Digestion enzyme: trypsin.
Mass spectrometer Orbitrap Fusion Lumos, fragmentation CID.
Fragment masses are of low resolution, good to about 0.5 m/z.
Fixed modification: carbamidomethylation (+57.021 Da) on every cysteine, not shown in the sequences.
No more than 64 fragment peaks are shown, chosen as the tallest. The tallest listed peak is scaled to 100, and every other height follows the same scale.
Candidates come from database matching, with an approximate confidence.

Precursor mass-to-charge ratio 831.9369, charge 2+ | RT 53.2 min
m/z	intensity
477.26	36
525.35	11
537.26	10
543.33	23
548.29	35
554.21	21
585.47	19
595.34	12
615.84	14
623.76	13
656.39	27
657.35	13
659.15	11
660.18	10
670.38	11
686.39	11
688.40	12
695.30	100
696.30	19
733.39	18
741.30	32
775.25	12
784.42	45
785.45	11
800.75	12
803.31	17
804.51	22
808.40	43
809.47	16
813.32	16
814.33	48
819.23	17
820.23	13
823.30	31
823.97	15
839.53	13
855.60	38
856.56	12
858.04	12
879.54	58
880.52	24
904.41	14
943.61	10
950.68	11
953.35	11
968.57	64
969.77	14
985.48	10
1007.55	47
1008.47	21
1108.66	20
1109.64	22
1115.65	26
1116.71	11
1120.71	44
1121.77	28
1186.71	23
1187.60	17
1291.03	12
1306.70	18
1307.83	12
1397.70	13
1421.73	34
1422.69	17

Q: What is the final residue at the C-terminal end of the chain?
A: Residue: arginine (R).

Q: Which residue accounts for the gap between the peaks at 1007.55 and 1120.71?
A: A difference of 113.16 is observed; it matches leucine or isoleucine (L/I), residue mass 113.08.

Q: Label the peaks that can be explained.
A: {"y4": 477.26, "y5": 548.29, "y6": 695.30, "y7": 808.40, "y8": 879.54, "y9": 1007.55, "y10": 1120.71, "y12": 1306.70, "y13": 1421.73, "b5": 543.33, "b6": 656.39, "b7": 784.42, "b8": 855.60, "b9": 968.57, "b10": 1115.65, "b11": 1186.71, "b5-H2O": 525.35, "parent-H2O 2+": 823.30, "b6 isotope": 657.35, "y6 isotope": 696.30, "b7 isotope": 785.45, "y7 isotope": 809.47, "b8 isotope": 856.56, "y8 isotope": 880.52, "b9 isotope": 969.77, "y9 isotope": 1008.47, "b10 isotope": 1116.71, "y10 isotope": 1121.77, "b11 isotope": 1187.60, "y12 isotope": 1307.83, "y13 isotope": 1422.69}

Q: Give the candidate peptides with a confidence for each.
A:
1. LKDGELQAIFAGNMR | confident, 99%